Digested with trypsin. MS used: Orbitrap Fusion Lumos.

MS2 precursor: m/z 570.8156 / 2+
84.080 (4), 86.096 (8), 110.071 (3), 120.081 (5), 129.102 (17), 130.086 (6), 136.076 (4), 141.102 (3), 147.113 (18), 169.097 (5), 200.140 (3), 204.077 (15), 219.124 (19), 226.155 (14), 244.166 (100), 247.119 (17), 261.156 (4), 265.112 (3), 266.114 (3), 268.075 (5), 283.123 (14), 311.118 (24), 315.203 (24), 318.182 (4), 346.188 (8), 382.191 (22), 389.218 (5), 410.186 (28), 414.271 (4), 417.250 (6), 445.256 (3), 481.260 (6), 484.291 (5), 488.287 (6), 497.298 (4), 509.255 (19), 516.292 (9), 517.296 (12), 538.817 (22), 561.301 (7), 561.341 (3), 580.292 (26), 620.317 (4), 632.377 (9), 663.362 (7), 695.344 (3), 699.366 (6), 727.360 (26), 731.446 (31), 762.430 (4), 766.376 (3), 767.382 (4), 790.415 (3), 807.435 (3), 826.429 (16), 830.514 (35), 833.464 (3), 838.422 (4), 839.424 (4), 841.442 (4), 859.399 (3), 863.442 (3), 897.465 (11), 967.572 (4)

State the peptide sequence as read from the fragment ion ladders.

The precursor ion (m/z 570.8156, charge 2+) has a neutral mass of 1139.617 Da.

y series, read from the C-terminus, beginning at water plus a proton (19.018):
y1 147.113: +128.095 = K
y2 244.166: +97.053 = P
y3 315.203: +71.037 = A
y4 414.271: +99.068 = V
y5 561.341: +147.070 = F
y6 632.377: +71.036 = A
y7 731.446: +99.069 = V
y8 830.514: +99.068 = V
y9 967.572: +137.058 = H
Interval from the last y ion to the full peptide (MH+): 173.05 = M(+15.99) with the terminal +26.02

b-ion series, N-terminus onward, starting at 1.007 (a proton):
b2 311.118: +310.111 = a gap that fits M(+15.99) + Y (order open)
b3 410.186: +99.068 = V
b4 509.255: +99.069 = V
b5 580.292: +71.037 = A
b6 727.360: +147.068 = F
b7 826.429: +99.069 = V
b8 897.465: +71.036 = A
MH+ minus water minus the last b ion: 225.15 = a gap that fits K + P (order open)

Matched to (+26)-M(ox)HVVAFVAPK, 1139.616 Da calc.

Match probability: 0.90
Matched peaks: 84.08: Imm-K-NH3, 110.07: Imm-H, 120.08: Imm-F, 129.10: y1-H2O, 130.09: y1-NH3, 141.10: int(AP-CO), 147.11: y1, 169.10: int(AP), 226.16: y2-H2O, 244.17: y2, 247.12: b2-CH4SO, 283.12: a2, 311.12: b2, 315.20: y3, 318.18: int(VAF), 346.19: b3-CH4SO, 382.19: a3, 389.22: int(AFVA), 410.19: b3, 414.27: y4, 417.25: int(VVAF), 445.26: b4-CH4SO, 481.26: a4, 484.29: y9++, 509.26: b4, 516.29: b5-CH4SO, 538.82: parent-CH4SO++, 561.34: y5, 580.29: b5, 632.38: y6, 663.36: b6-CH4SO, 699.37: a6, 727.36: b6, 731.45: y7, 762.43: b7-CH4SO, 826.43: b7, 830.51: y8, 833.46: b8-CH4SO, 897.47: b8, 967.57: y9